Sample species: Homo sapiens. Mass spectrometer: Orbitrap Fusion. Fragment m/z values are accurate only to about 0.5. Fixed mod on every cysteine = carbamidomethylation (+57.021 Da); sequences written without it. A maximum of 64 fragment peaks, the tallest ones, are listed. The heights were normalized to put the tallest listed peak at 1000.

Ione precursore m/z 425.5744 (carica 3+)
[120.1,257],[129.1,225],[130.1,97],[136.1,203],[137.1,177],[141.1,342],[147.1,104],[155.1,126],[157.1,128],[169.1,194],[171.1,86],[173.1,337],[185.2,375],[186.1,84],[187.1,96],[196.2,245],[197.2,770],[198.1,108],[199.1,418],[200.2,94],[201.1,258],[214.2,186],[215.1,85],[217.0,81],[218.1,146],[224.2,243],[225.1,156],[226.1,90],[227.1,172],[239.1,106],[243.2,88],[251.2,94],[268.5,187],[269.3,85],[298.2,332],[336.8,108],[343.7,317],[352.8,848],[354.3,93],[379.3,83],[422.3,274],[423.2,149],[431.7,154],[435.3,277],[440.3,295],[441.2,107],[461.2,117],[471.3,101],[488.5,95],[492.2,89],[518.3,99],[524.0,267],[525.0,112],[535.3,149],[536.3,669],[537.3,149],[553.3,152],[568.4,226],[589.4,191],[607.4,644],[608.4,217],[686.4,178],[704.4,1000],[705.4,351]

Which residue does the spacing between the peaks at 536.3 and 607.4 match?
With a residue mass of 71.0, alanine (A) matches the gap of 71.1.

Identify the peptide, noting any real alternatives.
QLESLPATHIR(+10)
How sure: 99%

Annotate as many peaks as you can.
704.4 → y(6)
352.8 → y(6)(2+)
536.3 → y(4)
607.4 → y(5)
185.2 → y(1)
705.4 → y(6) 13C
298.2 → y(2)
440.3 → b(4)-H2O
435.3 → y(3)
224.2 → b(2)-H2O
608.4 → y(5) 13C
214.2 → a(2)
537.3 → y(4) 13C
518.3 → y(4)-H2O

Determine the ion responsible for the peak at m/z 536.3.
mz=536.3; ion=y(4); description=the last 4 residues (THIR), charge 1+